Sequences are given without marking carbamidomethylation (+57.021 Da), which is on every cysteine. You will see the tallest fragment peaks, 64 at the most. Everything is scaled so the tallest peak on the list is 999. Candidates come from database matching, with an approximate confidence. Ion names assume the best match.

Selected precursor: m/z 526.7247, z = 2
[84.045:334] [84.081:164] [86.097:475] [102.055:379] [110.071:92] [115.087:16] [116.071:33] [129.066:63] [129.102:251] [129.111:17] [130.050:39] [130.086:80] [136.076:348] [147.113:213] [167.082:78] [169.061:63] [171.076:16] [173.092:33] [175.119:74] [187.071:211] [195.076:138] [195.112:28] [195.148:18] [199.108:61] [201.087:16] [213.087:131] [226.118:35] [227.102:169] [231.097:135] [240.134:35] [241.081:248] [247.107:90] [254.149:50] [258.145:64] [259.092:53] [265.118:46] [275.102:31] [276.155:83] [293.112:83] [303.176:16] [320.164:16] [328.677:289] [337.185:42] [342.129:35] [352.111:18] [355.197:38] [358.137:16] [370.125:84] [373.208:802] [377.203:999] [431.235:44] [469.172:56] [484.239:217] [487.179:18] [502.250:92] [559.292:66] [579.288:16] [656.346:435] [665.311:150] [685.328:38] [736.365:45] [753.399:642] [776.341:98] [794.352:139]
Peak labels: y1 (147.113); y2 (276.155); y3 (373.208); y4 (502.250); y5 (665.311); y6 (794.352); b2 (259.092); y1-H2O (129.102); y1-NH3 (130.086); y2-H2O (258.145); y3-H2O (355.197); y4-H2O (484.239); y6-H2O (776.341); b2-H2O (241.081); b3-H2O (370.125); a1 (102.055); a2 (231.097); imm(E-H2O) (84.045); imm(K-NH3) (84.081); imm(Y) (136.076)
Matches:
- EEEYEPEK, 99%
Mods: none | Molecular formula: C45H65N9O20 | Theoretical neutral mass: 1051.4346 Da | Matched intensity: 45% | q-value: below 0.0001 | Neutral mass: 1051.435 Da
Probably co-isolated: EGIPPQQQR/2 at m/z 526.78, with y1 (175.119); b2 (187.071); y2 (303.176); y3 (431.235); y4 (559.292); y5 (656.346); y6 (753.399)

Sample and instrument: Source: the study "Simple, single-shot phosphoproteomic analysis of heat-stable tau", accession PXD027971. Species listed for the study: Macaca mulatta and Rattus norvegicus. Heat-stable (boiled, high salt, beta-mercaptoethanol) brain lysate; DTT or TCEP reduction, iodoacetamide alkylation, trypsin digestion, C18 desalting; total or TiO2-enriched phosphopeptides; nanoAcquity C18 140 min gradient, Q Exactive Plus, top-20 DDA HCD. Experimental condition: material: dorsolateral prefrontal cortex; time: 25.3 years of age; age group: aged; extract: heat-stable fraction, total lysate (unenriched). The proteins had been digested by trypsin.